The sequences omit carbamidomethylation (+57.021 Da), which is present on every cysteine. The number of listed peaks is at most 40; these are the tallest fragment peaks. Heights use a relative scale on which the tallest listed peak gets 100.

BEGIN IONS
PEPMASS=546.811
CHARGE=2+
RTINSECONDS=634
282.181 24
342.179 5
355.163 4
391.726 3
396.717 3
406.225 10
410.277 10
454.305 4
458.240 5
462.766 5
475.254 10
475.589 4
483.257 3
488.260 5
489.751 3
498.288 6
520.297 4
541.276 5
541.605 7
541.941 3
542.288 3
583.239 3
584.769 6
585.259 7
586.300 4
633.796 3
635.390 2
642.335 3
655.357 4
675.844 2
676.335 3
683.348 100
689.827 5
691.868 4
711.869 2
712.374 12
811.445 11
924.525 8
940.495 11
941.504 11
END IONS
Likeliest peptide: PALKPQPEGR
Estimated probability: 99%
Calculated monoisotopic mass: 1091.6087 Da
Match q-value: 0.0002
Precursor neutral mass: 1091.607 Da
Specificity: one end was not made by the enzyme
Stretches of unproven order: P7-R10
Fragment annotation: 282.18 -> b3, 342.18 -> y6++, 355.16 -> int QPE, 406.23 -> y7++, 410.28 -> b4, 458.24 -> y4, 462.77 -> y8++, 498.29 -> y9++, 586.30 -> y5, 635.39 -> b6, 683.35 -> y6, 811.45 -> y7, 924.53 -> y8

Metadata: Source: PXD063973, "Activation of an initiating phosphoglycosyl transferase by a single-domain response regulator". Taxon: Myxococcus xanthus DK 1622. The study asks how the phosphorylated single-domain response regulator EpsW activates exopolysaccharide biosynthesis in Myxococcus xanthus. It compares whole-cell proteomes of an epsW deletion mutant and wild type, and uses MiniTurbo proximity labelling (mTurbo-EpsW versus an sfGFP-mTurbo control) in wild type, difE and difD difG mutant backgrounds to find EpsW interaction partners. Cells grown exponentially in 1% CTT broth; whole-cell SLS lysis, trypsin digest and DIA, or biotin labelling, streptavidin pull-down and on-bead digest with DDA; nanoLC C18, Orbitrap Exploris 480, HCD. Conditions of this sample: strain: DK1622 background; material: cells. The peptides come from proteins digested with trypsin. MS instrument: Orbitrap Exploris 480 | fragmentation: HCD.